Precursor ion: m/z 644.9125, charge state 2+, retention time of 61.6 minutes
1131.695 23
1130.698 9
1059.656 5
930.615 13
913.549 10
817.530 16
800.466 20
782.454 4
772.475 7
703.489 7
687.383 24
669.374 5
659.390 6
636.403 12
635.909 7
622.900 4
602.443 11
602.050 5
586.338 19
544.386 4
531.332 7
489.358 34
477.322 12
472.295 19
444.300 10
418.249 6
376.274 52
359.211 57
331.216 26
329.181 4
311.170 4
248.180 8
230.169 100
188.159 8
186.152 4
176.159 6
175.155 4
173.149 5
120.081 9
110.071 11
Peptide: (+229.16)-EINTILK(+229.16), probability 0.99
Chemical formula: C53[13C]8H107N11[15N]2O16
Mass error: -4.9 ppm
Share of listed intensity explained: 78%
Cleavages seen: 6 of 6
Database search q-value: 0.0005
Observed mass: 1287.810 Da
Order not shown by the fragments: none
Annotated peaks:
376.274 → y1
489.358 → y2
602.443 → y3
703.489 → y4
817.530 → y5
930.615 → y6
359.211 → b1
472.295 → b2
586.338 → b3
687.383 → b4
800.466 → b5
913.549 → b6
669.374 → b4-18
782.454 → b5-18
331.216 → a1
444.300 → a2
659.390 → a4
772.475 → a5
635.909 → precursor-18(2+)
636.403 → precursor-17(2+)
311.170 → int INT-18
329.181 → int INT
230.169 → tag ion

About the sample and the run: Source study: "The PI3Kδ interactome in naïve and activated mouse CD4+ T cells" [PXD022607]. The sample is from Mus musculus. The protease used was trypsin. Recorded with HCD fragmentation (instrument: Q Exactive Plus).